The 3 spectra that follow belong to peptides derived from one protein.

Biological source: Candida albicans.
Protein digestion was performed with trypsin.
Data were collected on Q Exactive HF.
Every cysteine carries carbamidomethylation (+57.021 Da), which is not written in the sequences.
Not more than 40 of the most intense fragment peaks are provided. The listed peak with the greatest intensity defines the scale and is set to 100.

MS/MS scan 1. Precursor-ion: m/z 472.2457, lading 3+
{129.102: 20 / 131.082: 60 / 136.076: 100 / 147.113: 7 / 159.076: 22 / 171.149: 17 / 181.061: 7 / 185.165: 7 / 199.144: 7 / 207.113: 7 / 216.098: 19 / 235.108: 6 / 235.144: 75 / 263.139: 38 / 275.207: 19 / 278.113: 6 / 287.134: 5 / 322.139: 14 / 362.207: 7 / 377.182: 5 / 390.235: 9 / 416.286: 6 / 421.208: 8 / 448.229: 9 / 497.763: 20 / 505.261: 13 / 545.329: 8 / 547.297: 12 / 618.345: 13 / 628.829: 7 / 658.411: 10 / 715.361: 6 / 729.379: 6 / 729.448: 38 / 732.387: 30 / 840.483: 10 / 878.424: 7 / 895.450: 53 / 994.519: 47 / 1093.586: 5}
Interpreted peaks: 129.102 y1-H2O, 131.082 a2, 136.076 imm. Y, 147.113 y1, 159.076 b2, 171.149 int(VV-CO), 199.144 int(VV), 207.113 int(AY-CO), 235.108 int(AY), 235.144 int(YV-CO), 263.139 int(YV), 275.207 y2, 278.113 int(YN), 322.139 b3, 362.207 int(YVV), 377.182 int(VYN), 390.235 y3, 421.208 b4, 448.229 y7^2, 497.763 y8^2, 505.261 y4, 547.297 y9^2, 618.345 y5, 628.829 y10^2, 715.361 y6-NH3, 732.387 y6, 878.424 y7-NH3, 895.450 y7, 994.519 y8, 1093.586 y9
Potential peptides:
* SAYVVYNLDDKK 99%

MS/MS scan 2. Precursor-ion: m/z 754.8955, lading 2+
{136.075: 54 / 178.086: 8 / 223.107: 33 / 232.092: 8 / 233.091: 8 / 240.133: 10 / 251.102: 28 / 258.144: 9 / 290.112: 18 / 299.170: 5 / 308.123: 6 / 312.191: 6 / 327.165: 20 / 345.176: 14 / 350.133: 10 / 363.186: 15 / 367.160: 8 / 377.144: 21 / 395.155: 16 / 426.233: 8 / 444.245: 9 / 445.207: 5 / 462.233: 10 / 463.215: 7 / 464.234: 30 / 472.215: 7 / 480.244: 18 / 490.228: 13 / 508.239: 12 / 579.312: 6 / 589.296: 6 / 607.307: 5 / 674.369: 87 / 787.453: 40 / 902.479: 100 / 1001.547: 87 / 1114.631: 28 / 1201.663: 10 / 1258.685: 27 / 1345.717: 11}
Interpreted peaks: 136.075 imm. Y, 223.107 a2, 232.092 int(SGS), 233.091 b2-H2O, 251.102 b2, 258.144 y2-H2O, 290.112 b3-H2O, 308.123 b3, 312.191 int(PIT), 345.176 y3-H2O, 363.186 y3, 367.160 a4, 377.144 b4-H2O, 395.155 b4, 464.234 y4, 480.244 a5, 490.228 b5-H2O, 508.239 b5, 579.312 a6, 589.296 b6-H2O, 607.307 b6, 674.369 y6, 787.453 y7, 902.479 y8, 1001.547 y9, 1114.631 y10, 1201.663 y11, 1258.685 y12, 1345.717 y13
Potential peptides:
* YSGSLVDLPITSEK 99%

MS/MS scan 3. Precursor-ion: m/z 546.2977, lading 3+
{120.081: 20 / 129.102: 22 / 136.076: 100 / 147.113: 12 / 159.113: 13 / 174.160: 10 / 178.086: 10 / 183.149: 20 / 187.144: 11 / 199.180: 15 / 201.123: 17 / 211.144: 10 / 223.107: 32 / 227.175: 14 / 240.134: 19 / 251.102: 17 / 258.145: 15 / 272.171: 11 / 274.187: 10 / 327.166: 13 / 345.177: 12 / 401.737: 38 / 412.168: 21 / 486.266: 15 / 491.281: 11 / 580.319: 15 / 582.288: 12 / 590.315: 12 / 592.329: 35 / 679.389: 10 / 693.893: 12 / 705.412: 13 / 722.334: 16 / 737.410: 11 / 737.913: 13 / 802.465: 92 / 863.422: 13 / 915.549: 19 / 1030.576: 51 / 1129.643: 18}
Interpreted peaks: 129.102 y1-H2O, 136.076 imm. Y, 147.113 y1, 183.149 int(LP-CO), 201.123 int(SL), 211.144 int(LP), 223.107 a2, 240.134 int(EK-H2O), 251.102 b2, 258.145 int(EK), 327.166 int(SEK-H2O), 345.177 int(SEK), 401.737 y7^2, 491.281 y4, 592.329 y5, 693.893 y13^2, 705.412 y6, 722.334 b7, 737.410 y14^2, 737.913 y14^2 M+1, 802.465 y7, 915.549 y8, 1030.576 y9, 1129.643 y10
Potential peptides:
* YSGSLVDLPITSEKK 99%

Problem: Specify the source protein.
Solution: Secreted aspartic protease 5 (SAP5, P43094).

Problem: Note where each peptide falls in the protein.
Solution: YSGSLVDLPITSEK (256-269), YSGSLVDLPITSEKK (256-270), SAYVVYNLDDKK (389-400).

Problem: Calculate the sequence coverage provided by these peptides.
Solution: Residues covered: 27; residues in the protein: 418; coverage: 6%.